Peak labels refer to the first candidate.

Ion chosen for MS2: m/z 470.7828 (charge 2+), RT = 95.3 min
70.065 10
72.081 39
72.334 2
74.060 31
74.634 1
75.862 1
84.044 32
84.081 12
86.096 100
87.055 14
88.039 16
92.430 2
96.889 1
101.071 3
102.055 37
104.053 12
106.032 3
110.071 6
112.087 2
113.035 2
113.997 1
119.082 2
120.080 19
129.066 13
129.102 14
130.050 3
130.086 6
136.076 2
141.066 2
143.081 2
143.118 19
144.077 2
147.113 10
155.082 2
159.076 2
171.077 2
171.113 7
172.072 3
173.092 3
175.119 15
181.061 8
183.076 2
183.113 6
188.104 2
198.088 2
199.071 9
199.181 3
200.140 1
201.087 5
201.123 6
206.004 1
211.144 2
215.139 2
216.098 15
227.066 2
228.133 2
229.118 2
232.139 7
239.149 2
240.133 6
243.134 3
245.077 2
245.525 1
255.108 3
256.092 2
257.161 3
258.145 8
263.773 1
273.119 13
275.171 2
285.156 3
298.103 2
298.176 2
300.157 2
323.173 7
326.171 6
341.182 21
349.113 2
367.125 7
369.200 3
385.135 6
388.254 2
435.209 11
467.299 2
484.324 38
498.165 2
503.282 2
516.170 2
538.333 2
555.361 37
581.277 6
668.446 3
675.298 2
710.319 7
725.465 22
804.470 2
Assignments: 86.096 immonium L/I; 72.081 immonium V; 484.324 y4; 555.361 y5; 74.060 a1; 725.465 y7; 143.118 int. GL-28; 175.119 y1; 216.098 b2; 87.055 immonium N; 273.119 b3; 70.065 immonium P; 199.071 b2-17; 171.113 int. GL; 257.161 y2-17; 668.446 y6; 172.072 int. NG; 255.108 b3-18; 285.156 int. NGL; 112.087 immonium R-17; 538.333 y5-17; 144.077 int. NG-28; 467.299 y4-17; 198.088 b2-18; 188.104 a2; 256.092 b3-17; 211.144 int. PL
First choice: TNGLAPLVR
Posterior probability: 99%
Alternative assignments: none in contention
Modified residues: none; Chemical formula: C41H73N13O12; Error: +0.9 ppm; Share of listed intensity explained: 51%; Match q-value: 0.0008; Source protein: 3,4-dihydroxy-2-butanone 4-phosphate synthase (ribB, A0AAE5P1Y5); Position in protein: 245-253; Organism: Helicobacter pylori; Neutral mass: 939.551 Da

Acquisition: Sample details: organism: Helicobacter pylori. Peptides were generated by digestion with trypsin.